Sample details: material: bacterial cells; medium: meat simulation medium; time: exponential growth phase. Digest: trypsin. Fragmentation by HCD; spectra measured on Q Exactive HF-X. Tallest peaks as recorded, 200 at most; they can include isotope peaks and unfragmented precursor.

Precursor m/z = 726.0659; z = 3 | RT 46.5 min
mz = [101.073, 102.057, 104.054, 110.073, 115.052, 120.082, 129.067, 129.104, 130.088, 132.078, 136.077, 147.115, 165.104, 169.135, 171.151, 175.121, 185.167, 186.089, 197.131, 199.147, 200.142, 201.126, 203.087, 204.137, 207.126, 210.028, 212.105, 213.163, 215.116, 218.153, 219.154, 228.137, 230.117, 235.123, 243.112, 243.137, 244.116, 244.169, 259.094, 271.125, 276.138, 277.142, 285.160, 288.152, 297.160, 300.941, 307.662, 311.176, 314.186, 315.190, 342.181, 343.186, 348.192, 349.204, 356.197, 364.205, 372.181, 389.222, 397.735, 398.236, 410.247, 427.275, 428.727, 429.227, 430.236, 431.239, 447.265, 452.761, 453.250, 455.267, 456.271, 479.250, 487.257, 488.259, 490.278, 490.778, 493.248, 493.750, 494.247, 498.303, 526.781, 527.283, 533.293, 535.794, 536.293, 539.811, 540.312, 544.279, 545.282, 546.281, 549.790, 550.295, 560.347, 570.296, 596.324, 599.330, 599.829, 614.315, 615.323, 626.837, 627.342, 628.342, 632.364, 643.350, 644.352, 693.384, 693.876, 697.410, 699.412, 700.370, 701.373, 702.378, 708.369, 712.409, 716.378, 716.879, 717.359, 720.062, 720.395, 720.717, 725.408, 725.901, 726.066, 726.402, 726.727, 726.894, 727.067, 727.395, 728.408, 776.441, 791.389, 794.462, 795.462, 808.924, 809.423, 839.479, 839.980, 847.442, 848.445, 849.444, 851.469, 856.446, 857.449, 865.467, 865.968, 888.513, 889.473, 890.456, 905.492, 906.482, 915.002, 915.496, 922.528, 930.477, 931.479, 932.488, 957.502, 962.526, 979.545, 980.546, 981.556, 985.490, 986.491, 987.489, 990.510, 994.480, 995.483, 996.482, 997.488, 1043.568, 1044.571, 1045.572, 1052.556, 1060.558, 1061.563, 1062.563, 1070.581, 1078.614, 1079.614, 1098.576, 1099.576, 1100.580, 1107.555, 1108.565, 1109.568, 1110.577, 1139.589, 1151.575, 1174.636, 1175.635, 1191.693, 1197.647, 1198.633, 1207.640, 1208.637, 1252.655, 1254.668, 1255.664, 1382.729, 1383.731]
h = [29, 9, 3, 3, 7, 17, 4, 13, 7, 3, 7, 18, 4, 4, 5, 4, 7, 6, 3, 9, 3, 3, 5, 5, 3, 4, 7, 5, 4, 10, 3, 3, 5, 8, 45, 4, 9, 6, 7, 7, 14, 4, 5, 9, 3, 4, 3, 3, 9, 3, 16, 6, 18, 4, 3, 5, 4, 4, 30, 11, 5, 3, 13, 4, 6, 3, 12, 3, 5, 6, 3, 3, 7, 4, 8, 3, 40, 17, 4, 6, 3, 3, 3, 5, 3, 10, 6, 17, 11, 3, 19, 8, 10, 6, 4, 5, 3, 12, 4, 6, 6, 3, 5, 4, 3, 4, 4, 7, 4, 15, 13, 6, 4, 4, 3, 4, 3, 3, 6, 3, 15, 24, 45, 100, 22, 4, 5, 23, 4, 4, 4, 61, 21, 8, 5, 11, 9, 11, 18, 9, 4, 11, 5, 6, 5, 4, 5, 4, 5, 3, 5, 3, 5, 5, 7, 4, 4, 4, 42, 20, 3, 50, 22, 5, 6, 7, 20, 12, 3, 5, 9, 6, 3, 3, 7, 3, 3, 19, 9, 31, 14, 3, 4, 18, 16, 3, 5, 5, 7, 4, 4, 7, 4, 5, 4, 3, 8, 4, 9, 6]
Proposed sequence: MRPTQIEEIVGQPHLVGSGK - 99%
Mods: none
Theoretical neutral mass: 2175.1470 Da
Precursor error: +13.2 ppm
Bonds covered: 15 of 19
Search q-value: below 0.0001
Observed mass: 2175.176 Da
Order not shown by the fragments: M1-R2, P3-Q5, G17-S18
Ions assigned:
* 101.073 = Q immonium
* 102.057 = E immonium
* 104.054 = M immonium
* 110.073 = H immonium
* 129.104 = y1-H2O
* 130.088 = y1-NH3
* 147.115 = y1
* 185.167 = IV-CO internal
* 186.089 = GQ internal
* 204.137 = y2
* 207.126 = PH-CO internal
* 212.105 = TQ-H2O internal
* 213.163 = IV internal
* 230.117 = TQ internal
* 235.123 = PH internal
* 243.137 = IE internal
* 259.094 = EE internal
* 271.125 = b2-NH3
* 285.160 = VGQ internal
* 288.152 = b2
* 307.662 = b5²⁺
* 348.192 = y4
* 349.204 = y7²⁺
* 364.205 = b6²⁺
* 372.181 = IEE internal
* 389.222 = y8-NH3²⁺
* 397.735 = y8²⁺
* 398.236 = y8²⁺ 13C
* 428.727 = b7²⁺
* 429.227 = b7²⁺ 13C
* 430.236 = y5-NH3
* 431.239 = y5-NH3 13C
* 447.265 = y5
* 452.761 = y9-H2O²⁺
* 453.250 = y9-NH3²⁺
* 490.278 = y10²⁺
* 490.778 = y10²⁺ 13C
* 493.248 = b8²⁺
* 493.750 = b8²⁺ 13C
* 494.247 = b8²⁺ 13C2
* 539.811 = y11²⁺
* 540.312 = y11²⁺ 13C
* 549.790 = b9²⁺
* 550.295 = b9²⁺ 13C
* 560.347 = y6
* 599.330 = b10²⁺
* 599.829 = b10²⁺ 13C
* 614.315 = b5
* 615.323 = b5 13C
* 697.410 = y7
* 716.879 = y14-NH3²⁺
* 720.062 = precursor-H2O³⁺
* 720.395 = precursor-NH3³⁺
* 726.066 = precursor³⁺
* 726.402 = precursor³⁺ 13C
* 794.462 = y8
* 795.462 = y8 13C
* 808.924 = b14²⁺
* 809.423 = b14²⁺ 13C
* 856.446 = b7
* 857.449 = b7 13C
* 865.467 = b15²⁺
* 865.968 = b15²⁺ 13C
* 905.492 = y9-NH3
* 906.482 = b16-NH3²⁺
* 915.002 = b16²⁺
* 915.496 = b16²⁺ 13C
* 922.528 = y9
* 962.526 = y10-NH3
* 979.545 = y10
* 980.546 = y10 13C
* 981.556 = y10 13C2
* 985.490 = b8
* 986.491 = b8 13C
* 987.489 = b8 13C2
* 1070.581 = a9
* 1078.614 = y11
* 1079.614 = y11 13C
* 1098.576 = b9
* 1099.576 = b9 13C
* 1100.580 = b9 13C2
* 1191.693 = y12
* 1197.647 = b10
* 1254.668 = b11
* 1255.664 = b11 13C
* 1382.729 = b12
* 1383.731 = b12 13C
Probably co-isolated: GGQVLM(ox)FGVGGPDAK (2+), giving b2 115.052, y2 218.153, b3 243.112, b4 342.181, b5 455.267, y5 487.257, y6 544.279, y7 643.350, y8 700.370, y9 847.442, y10 994.480